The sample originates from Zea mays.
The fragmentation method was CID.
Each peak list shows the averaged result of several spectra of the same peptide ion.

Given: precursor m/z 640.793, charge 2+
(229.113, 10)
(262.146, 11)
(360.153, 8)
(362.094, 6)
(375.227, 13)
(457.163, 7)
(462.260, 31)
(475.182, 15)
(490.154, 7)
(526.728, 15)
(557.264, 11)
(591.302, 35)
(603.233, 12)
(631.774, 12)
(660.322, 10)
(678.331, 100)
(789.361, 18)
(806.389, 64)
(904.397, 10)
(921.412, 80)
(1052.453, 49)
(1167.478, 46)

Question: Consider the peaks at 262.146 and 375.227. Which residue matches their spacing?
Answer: Peak-to-peak difference 113.081; matches leucine or isoleucine (L/I), residue mass 113.084.

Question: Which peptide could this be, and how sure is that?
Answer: IDMDQSESLSR
Estimated probability: 99%

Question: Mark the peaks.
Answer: 229.113 [b2]; 262.146 [y2]; 360.153 [b3]; 362.094 [DMD internal]; 375.227 [y3]; 457.163 [b4-H2O]; 462.260 [y4]; 475.182 [b4]; 490.154 [DMDQ internal]; 526.728 [y9²⁺]; 591.302 [y5]; 603.233 [b5]; 631.774 [p-H2O²⁺]; 660.322 [y6-H2O]; 678.331 [y6]; 789.361 [y7-NH3]; 806.389 [y7]; 904.397 [y8-NH3]; 921.412 [y8]; 1052.453 [y9]; 1167.478 [y10]

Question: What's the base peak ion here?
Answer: The signal at m/z 678.331 corresponds to y6, namely the last 6 residues (SESLSR), charge 1+.

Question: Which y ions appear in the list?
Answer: y2, y3, y4, y5, y6, y7, y8, y9 and y10.